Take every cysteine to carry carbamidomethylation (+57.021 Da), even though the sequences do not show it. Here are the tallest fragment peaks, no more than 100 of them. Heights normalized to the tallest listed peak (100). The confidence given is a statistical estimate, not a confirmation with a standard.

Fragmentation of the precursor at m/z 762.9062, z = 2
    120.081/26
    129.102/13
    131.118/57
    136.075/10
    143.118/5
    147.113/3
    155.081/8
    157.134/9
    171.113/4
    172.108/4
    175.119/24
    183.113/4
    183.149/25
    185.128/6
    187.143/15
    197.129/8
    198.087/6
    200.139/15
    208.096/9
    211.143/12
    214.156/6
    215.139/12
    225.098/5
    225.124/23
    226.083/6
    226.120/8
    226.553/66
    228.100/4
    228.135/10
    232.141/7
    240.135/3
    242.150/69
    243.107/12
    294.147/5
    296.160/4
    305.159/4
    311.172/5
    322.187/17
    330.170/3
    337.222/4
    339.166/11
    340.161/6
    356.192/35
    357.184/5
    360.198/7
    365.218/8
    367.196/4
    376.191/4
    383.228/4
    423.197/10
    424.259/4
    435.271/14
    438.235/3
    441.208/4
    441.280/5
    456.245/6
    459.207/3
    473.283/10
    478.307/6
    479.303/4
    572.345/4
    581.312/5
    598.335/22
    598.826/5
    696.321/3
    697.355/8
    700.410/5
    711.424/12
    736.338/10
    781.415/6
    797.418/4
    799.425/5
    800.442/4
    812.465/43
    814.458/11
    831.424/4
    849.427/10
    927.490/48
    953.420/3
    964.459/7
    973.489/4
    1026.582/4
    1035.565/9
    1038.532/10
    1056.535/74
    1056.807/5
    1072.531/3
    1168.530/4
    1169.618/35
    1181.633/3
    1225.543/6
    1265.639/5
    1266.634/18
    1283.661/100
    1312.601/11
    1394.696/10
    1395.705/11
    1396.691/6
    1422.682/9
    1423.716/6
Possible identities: {"LQNLEDTLYIFR": 0.99}
Molecular formula: C70H109N17O21; Calculated monoisotopic mass: 1523.7984 Da; Intensity explained: 54%; Organism: Fervidobacterium pennivorans; Observed mass: 1523.798 Da; Cleavage: one end was not made by the enzyme
Peak annotations:
y10 1283.661
y8 1056.535
b2 242.150
y6 812.465
y9 1169.618
b3 356.192
Imm-F 120.081
y1 175.119
b2-NH3 225.124
y4 598.335
y10-NH3 1266.634
y2 322.187
int. NL-CO 200.139
int. TL-CO 187.143
y3 435.271
y5 711.424
int. QN 243.107
int. TL 215.139
b3-NH3 339.166
y11-NH3 isotope 1395.705
Imm-Y 136.075
int. NL 228.135
y11-NH3 1394.696
y8-H2O 1038.532
int. TL-H2O 197.129
y11-H2O++ 697.355
a2 214.156
y4-NH3 581.312
y2-NH3 305.159
b6-NH3 696.321
int. LEDT 459.207
b9-H2O 1072.531

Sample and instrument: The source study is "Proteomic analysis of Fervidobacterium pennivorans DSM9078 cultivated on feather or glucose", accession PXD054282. The biological source of the sample is Fervidobacterium pennivorans DSM 9078. Protease for the digest: trypsin. Run on Orbitrap Exploris 480.